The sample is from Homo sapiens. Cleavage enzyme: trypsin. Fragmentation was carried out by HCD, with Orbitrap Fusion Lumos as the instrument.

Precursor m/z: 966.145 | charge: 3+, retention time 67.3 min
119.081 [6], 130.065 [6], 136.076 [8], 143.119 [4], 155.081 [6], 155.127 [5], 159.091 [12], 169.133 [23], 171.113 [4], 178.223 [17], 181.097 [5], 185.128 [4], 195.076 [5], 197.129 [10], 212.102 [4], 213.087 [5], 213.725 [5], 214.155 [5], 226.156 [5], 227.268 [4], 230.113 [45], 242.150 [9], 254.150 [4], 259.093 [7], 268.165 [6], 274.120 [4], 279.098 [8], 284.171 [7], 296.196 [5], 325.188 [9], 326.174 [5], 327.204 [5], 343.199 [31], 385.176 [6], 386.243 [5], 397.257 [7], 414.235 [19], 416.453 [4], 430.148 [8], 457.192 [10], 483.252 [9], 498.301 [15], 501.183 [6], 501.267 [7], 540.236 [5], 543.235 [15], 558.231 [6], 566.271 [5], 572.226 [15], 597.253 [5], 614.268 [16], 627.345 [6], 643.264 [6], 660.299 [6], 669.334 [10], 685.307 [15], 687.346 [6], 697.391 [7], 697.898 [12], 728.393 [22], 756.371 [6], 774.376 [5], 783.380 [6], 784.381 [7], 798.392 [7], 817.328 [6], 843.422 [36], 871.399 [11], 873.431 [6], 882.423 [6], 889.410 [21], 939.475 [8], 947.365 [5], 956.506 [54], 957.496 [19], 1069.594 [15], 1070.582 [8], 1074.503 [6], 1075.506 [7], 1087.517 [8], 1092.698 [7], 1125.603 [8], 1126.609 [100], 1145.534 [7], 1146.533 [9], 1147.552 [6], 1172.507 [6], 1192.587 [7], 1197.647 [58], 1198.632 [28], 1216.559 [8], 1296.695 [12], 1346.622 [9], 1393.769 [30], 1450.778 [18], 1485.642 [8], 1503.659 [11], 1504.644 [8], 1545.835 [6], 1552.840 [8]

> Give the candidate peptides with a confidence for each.
TQLASWSDPTEETGPVAGILDTETLEK(+8.01)
ID confidence: 99%

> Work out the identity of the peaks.
y10 1126.609 | y11 1197.647 | y8 956.506 | b2 230.113 | y7 843.422 | b3 343.199 | y13 1393.769 | internal PV-28 169.133 | y6 728.393 | b8 889.410 | b4 414.235 | y14 1450.778 | y4 498.301 | y9 1069.594 | Imm-W 159.091 | b8-18 871.399 | b14 1503.659 | internal PV 197.129 | b6-18 669.334 | internal PTEE 457.192 | b5-18 483.252 | internal QL 242.150 | b3-18 325.188 | y8-17 939.475 | b11 1216.559 | b14-18 1485.642 | b10 1087.517 | y2 284.171 | b5 501.267 | y13(2+) 697.391 | internal EE 259.093 | y3 397.257 | internal PVA 268.165 | b7-18 756.371 | b6 687.346 | internal GP 155.081 | y5 627.345 | a4 386.243 | b7 774.376 | b2-17 213.087 | b3-17 326.174 | y1 155.127 | internal QL-28 214.155 | internal GPV 254.150 | internal SW 274.120 | internal LA 185.128 | b2-18 212.102 | internal VA-28 143.119 | internal VA 171.113

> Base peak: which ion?
The peak at m/z 1126.609 is y10: the last 10 residues (GILDTETLEK), charge 1+.

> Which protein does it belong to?
Plectin (PLEC, Q15149), residues 4402 to 4428.